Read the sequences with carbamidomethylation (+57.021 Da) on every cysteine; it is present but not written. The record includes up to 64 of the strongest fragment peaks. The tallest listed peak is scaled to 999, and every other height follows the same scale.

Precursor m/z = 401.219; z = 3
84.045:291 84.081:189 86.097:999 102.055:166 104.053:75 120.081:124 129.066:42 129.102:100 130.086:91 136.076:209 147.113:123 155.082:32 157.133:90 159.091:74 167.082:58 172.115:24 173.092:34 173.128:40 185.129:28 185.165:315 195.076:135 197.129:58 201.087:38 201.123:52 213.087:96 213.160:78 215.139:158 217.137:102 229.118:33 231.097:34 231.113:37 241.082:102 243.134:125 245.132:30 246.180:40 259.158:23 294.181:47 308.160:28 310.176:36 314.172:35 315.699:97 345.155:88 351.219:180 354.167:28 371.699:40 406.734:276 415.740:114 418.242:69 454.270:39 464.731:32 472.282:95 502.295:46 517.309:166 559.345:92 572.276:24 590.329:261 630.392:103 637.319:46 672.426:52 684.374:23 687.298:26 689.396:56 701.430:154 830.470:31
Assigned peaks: {"y1+ +K": 147.113, "y3+ +RD": 418.242, "y4+ +V": 517.309, "y4++": 259.158, "y5+ +L": 630.392, "y5++": 315.699, "y6+ +A": 701.430, "y6++": 351.219, "y7+ +E": 830.470, "y7++": 415.740, "y8++ +L": 472.282, "y1-H2O+": 129.102, "y1-NH3+": 130.086, "y7-H2O++": 406.734, "b2-H2O+": 241.082, "b3-H2O+": 354.167, "a1+": 102.055, "a2+": 231.097, "internal AL-CO": 157.133, "internal EA-CO": 173.092, "internal AL": 185.129, "internal LV-CO": 185.165, "internal EA": 201.087, "internal LV": 213.160, "internal EL-CO": 215.139, "internal EL": 243.134, "internal LEA": 314.172, "immonium E-H2O": 84.045, "immonium K-NH3": 84.081, "immonium L/I": 86.097}
Match: EELEALVRDK
Probability: 0.99
Lower-ranked matches: none
Molecular formula: C51H88N14O19; Matched intensity: 66%; Bonds covered: 7 of 9; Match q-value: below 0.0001

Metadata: Sample species: Mus musculus. Recorded for this sample: material: retina; genotype: wild type; health: healthy; time: postnatal day 38; setting: dark rearing to postnatal day 28, then cyclic light rearing for 9 days; sex: female. Digestion enzyme: trypsin. The instrument in this experiment was Q Exactive; ions were fragmented by HCD.